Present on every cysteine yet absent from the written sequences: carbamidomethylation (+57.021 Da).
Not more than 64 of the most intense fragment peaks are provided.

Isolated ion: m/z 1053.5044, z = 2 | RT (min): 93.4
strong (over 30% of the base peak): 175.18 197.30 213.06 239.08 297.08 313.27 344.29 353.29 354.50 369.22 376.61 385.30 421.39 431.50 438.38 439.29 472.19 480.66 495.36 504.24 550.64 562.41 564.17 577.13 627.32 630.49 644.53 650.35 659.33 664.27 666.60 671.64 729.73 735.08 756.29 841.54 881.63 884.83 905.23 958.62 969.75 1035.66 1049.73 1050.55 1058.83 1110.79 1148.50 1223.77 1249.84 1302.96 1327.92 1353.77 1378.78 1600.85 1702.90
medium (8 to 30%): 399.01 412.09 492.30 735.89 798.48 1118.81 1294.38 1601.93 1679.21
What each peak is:
  958.62 b10
  1049.73 y10
  1050.55 y10 isotope
  1148.50 y11
  1249.84 y12
  1378.78 y13
  1679.21 y16
Sequence: VAGISANDETVGQEIASAMDK
Probability correct: 90%
PTMs: none; Molecular formula: C86H144N24O35S; Precursor error: -0.2 ppm; Matched intensity: 14%; Cleavages seen: 5 of 20; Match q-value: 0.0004; From protein: Chaperonin GroEL (groEL, Q9RWQ9); Position in protein: 146-166; Protein's organism: Deinococcus radiodurans; Residues the ladder does not order: V1-S5, A6-D8, G12-K21

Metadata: The protein sample was treated with trypsin for digestion. These are HCD spectra. Fragment tolerance: 0.5 m/z.